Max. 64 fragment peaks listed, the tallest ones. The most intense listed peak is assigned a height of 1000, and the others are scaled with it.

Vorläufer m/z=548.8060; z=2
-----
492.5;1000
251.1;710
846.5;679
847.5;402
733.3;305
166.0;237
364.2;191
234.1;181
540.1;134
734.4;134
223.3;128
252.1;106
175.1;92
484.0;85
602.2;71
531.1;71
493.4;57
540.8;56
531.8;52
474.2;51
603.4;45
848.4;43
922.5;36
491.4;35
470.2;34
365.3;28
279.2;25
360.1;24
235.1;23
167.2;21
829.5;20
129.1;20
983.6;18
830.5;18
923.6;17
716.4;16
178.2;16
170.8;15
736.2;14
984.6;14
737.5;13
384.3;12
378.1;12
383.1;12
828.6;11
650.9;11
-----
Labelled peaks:
175.1,y1
360.1,y3
474.2,y4
602.2,y5
733.3,y6
846.5,y7
492.5,y8++
251.1,b2
364.2,b3
922.5,b8
234.1,b2-NH3
223.3,a2
540.1,precursor-H2O++
365.3,b3 isotope
734.4,y6 isotope
847.5,y7 isotope
923.6,b8 isotope
Plausible peptides:
- IHLMQNGKR: 99%
Theoretical neutral mass: 1095.5971 Da
Precursor error: +0.3 ppm
Cleavages seen: 7 of 8
Order taken from the database: G7-K8

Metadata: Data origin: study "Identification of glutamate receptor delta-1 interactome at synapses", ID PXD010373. Sample source (organism): Mus musculus. The sample: strain: Swiss; material: brain synaptic membrane fraction; time: postnatal day 15; extract: immunoprecipitation, on-bead tryptic digest. The protein sample was treated with trypsin for digestion. MS/MS on Orbitrap Fusion Lumos, fragmentation by HCD. Fragments were measured at unit resolution, so match them within 0.5 m/z.